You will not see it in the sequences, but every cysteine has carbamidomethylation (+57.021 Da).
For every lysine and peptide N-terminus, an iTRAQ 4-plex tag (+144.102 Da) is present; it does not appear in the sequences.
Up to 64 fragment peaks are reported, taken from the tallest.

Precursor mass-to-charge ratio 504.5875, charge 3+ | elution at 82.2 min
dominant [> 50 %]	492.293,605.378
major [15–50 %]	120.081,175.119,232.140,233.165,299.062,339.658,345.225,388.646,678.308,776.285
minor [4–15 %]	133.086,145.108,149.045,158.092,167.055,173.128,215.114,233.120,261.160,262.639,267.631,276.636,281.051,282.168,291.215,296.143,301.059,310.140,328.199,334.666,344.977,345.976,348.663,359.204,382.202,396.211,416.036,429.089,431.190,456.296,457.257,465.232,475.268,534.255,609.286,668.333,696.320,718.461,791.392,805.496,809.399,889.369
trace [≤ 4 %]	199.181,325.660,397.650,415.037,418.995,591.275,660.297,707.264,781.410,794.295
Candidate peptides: {"HNS[+79.9663]SGSILFLGR": "70%", "HNSS[+79.9663]GSILFLGR": "25%"}
The doubt is over which residue is modified.
Protein match: Leukocyte elastase inhibitor (SERPINB1, P30740) | Protein positions: 364-375 | Species: Homo sapiens | Neutral mass: 1510.741 Da
Interpreted peaks under the best match: 120.081 [imm. F]; 145.108 [cleaved tag]; 158.092 [y1-NH3]; 175.119 [y1]; 215.114 [y2-NH3]; 232.140 [y2]; 233.120 [b3-H3PO4++]; 233.165 [int. LF-CO]; 261.160 [int. LF]; 276.636 [b4-H3PO4++]; 282.168 [b1]; 328.199 [y3-NH3]; 345.225 [y3]; 348.663 [b6-H3PO4++]; 388.646 [b6-H2O++]; 396.211 [b2]; 397.650 [b6++]; 465.232 [b3-H3PO4]; 492.293 [y4]; 605.378 [y5]; 609.286 [b5-H3PO4]; 696.320 [b6-H3PO4]; 707.264 [b5]; 718.461 [y6]; 776.285 [b6-H2O]; 794.295 [b6]; 805.496 [y7]; 809.399 [b7-H3PO4]; 889.369 [b7-H2O]

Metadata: The sample originates from Homo sapiens. The sample: strain: HCT116; material: cells; extract: IMAC phosphopeptide enrichment; itraq mix: metastatic clone (116, 117) and non-metastatic parent clone (114, 115). Proteins were proteolysed with trypsin. Which instrument? LTQ Orbitrap Velos.